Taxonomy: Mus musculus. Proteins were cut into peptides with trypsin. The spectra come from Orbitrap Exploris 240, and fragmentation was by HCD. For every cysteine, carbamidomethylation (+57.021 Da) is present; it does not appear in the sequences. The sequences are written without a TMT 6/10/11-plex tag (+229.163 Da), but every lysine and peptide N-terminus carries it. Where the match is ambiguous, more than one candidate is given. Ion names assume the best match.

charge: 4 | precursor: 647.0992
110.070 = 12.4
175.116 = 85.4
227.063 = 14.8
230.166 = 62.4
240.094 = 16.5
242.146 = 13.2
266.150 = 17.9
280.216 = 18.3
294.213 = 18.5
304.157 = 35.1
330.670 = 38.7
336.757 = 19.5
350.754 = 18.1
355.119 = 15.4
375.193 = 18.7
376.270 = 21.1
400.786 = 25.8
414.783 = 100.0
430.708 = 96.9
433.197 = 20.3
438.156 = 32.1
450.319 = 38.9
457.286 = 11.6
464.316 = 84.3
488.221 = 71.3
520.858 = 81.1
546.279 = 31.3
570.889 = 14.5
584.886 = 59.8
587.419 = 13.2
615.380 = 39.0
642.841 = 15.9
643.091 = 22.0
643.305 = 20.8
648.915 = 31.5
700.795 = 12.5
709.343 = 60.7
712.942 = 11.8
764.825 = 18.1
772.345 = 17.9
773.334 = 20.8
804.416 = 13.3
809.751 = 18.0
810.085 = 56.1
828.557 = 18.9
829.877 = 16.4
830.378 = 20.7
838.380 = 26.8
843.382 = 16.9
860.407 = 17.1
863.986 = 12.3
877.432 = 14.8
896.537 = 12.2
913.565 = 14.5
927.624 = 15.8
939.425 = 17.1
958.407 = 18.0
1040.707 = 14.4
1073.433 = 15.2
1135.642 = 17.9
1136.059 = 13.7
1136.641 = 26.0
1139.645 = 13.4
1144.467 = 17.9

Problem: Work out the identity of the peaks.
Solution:
- 175.116: y1
- 230.166: whole tag
- 242.146: int(IQ)
- 266.150: y4²⁺
- 294.213: b1²⁺
- 304.157: y2
- 330.670: y5²⁺
- 350.754: b2²⁺
- 375.193: y3
- 414.783: b3²⁺
- 430.708: y7²⁺
- 464.316: b4²⁺
- 488.221: y8²⁺
- 520.858: b5²⁺
- 584.886: b6²⁺
- 587.419: b1
- 642.841: precursor-NH3⁴⁺
- 643.091: precursor-NH3⁴⁺ isotope
- 643.305: y5-NH3
- 648.915: b7²⁺
- 700.795: y12-NH3²⁺
- 712.942: b8²⁺
- 764.825: y13-NH3²⁺
- 772.345: y6-NH3
- 773.334: y13²⁺
- 828.557: b3
- 829.877: y14²⁺
- 830.378: y14²⁺ isotope
- 843.382: y7-NH3
- 860.407: y7
- 927.624: b4
- 958.407: y8-NH3
- 1040.707: b5
- 1073.433: y9-NH3
- 1144.467: y10-NH3

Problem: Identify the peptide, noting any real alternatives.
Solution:
* KIQVLQQQADDAEERAER: 99%

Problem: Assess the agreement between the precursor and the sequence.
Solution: The theoretical value, m/z 647.1066, yields a relative error of -11.5 ppm.

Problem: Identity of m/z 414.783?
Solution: m/z 414.783 is assigned as b3²⁺, that is, the first 3 residues (KIQ), charge 2+.